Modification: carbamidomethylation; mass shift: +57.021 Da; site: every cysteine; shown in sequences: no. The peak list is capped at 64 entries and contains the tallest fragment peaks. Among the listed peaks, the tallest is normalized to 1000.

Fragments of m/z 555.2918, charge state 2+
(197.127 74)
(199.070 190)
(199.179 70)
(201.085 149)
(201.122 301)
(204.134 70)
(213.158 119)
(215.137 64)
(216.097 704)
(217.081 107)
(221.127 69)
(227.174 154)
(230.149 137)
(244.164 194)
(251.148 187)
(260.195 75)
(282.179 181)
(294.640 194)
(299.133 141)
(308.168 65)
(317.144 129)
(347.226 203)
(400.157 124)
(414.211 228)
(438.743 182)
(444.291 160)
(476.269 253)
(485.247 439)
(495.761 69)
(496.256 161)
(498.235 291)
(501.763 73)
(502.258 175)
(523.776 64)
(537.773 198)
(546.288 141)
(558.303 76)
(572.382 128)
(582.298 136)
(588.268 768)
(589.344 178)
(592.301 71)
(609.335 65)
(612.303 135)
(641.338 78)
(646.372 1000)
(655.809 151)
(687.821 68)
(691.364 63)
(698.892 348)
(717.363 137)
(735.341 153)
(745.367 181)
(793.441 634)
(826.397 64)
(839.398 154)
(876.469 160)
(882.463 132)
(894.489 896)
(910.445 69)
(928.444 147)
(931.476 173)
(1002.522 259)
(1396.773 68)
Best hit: TNTFGIESIK (90%)
Mods: none; Chemical formula: C49H80N12O17; Theoretical neutral mass: 1108.5764 Da; Precursor error: -6.7 ppm; Matched intensity: 41%; Bonds covered: 6 of 9; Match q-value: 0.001; Protein's organism: Phaeodactylum tricornutum
Matched peaks: b2-NH3 at 199.070, SI internal at 201.122, b2 at 216.097, ES internal at 217.081, y2 at 260.195, b3-H2O at 299.133, b3 at 317.144, y3 at 347.226, y8-H2O++ at 438.743, y4 at 476.269, y9-H2O++ at 495.761, y9-NH3++ at 496.256, parent-H2O++ at 546.288, y6 at 646.372, y7 at 793.441, y8 at 894.489

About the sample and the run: Derived from Phaeodactylum tricornutum. Sample details: material: cells. Proteolysis: trypsin. Data were collected on Q Exactive Plus.